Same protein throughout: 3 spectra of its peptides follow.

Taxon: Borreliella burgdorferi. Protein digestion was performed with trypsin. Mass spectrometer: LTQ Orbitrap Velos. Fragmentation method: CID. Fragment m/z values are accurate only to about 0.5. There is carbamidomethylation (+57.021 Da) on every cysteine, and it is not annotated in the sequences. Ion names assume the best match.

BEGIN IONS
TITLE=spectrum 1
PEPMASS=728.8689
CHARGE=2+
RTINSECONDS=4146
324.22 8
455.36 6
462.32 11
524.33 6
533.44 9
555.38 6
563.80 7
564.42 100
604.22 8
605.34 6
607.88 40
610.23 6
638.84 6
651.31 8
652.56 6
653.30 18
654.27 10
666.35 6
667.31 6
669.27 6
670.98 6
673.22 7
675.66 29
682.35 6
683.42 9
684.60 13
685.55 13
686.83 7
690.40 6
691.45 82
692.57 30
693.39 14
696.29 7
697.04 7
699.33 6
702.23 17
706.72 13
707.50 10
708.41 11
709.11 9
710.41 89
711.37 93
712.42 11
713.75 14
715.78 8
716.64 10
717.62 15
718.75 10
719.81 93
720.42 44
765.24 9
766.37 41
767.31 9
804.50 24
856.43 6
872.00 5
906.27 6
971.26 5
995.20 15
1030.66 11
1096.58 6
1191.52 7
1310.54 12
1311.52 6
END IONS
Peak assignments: y11++ 564.42; prec-H2O++ 719.81; y7 691.45; b7 766.37; y12++ 607.88; y7 13C 692.57; y8 804.50; b6 653.30; b13 1310.54; y4 462.32; y10 1030.66; b6 13C 654.27; y5 533.44; b7 13C 767.31; b12-H2O 1191.52; b5 524.33; b11 1096.58; b13 13C 1311.52; y11-H2O++ 555.38
Interpretation: [-17.0265]-QMSPPEISAATLTK
ID confidence: confident, 99%
Competing matches: none close

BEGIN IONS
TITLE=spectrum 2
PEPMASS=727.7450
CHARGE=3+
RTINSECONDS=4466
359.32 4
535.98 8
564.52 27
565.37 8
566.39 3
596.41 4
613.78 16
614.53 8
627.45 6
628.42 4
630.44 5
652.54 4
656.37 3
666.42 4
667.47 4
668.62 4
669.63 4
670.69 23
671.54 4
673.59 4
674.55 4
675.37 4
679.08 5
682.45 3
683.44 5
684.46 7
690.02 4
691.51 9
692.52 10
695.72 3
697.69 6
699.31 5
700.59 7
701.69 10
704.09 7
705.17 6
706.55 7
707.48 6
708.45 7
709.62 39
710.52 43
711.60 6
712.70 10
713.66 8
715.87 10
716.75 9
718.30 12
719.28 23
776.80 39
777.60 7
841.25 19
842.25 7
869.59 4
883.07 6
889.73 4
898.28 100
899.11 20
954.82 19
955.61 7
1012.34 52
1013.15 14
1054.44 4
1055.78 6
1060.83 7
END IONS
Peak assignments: y17++ 898.28; y19++ 1012.34; y15++ 776.80; y11++ 564.52; y13++ 670.69; y16++ 841.25; y18++ 954.82; y12++ 613.78; y10++ 535.98; y20++ 1055.78; b10 1054.44
Interpretation: ASDINEVILVGGSTRIPAIQK
ID confidence: confident, 99%
Competing matches: none close

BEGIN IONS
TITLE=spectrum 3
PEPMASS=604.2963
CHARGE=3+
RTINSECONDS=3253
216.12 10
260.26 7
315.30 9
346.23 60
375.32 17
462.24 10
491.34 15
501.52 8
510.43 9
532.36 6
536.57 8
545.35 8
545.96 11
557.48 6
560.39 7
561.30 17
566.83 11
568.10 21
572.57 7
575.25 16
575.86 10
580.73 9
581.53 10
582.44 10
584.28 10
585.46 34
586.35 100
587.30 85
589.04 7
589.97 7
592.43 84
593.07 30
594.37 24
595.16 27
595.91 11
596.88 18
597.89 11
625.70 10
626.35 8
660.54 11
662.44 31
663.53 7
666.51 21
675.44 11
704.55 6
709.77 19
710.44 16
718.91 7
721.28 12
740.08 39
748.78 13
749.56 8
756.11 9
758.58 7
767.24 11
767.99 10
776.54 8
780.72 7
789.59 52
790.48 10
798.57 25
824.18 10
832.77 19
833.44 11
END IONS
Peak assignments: y15-H2O++ 789.59; y6 662.44; y15++ 798.57; y3 375.32; y5 561.30; b11++ 575.25; y14++ 748.78; b7 721.28; y13++ 675.44; y10++ 545.96; b2 216.12; b4 462.24; y11++ 581.53; b12++ 625.70; b3 315.30; y9++ 510.43; b15++ 776.54; b14++ 718.91; y2 260.26; y6 13C 663.53; b5-NH3 532.36
Interpretation: SQVFSTAADNQTSVDIK
ID confidence: confident, 99%
Competing matches: none close

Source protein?
Chaperone protein DnaK (dnaK, P0C922).

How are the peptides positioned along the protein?
QMSPPEISAATLTK (109-122), ASDINEVILVGGSTRIPAIQK (326-346), SQVFSTAADNQTSVDIK (418-434).

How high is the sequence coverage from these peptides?
Residue count: 52 covered of 635 total (8%).